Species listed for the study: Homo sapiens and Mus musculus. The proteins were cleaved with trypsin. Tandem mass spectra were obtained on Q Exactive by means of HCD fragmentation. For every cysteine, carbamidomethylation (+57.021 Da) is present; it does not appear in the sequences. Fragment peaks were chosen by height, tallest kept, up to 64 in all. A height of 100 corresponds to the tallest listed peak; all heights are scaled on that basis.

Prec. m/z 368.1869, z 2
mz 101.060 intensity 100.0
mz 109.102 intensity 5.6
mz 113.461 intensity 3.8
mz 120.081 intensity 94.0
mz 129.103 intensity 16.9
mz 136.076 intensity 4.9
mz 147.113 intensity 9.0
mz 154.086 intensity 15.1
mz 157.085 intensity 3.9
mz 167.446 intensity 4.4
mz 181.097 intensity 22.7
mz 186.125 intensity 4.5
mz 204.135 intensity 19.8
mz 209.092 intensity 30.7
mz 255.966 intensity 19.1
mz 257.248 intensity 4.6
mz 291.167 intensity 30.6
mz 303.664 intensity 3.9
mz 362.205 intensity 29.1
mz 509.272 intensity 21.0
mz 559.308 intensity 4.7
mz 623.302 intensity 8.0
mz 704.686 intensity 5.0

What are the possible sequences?
1) EPFASGK - confident, 99%

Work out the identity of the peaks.
147.113 y1; 204.135 y2; 291.167 y3; 362.205 y4; 509.272 y5; 303.664 y6^2; 129.103 y1-18; 186.125 y2-18; 209.092 b2-18; 120.081 Imm-F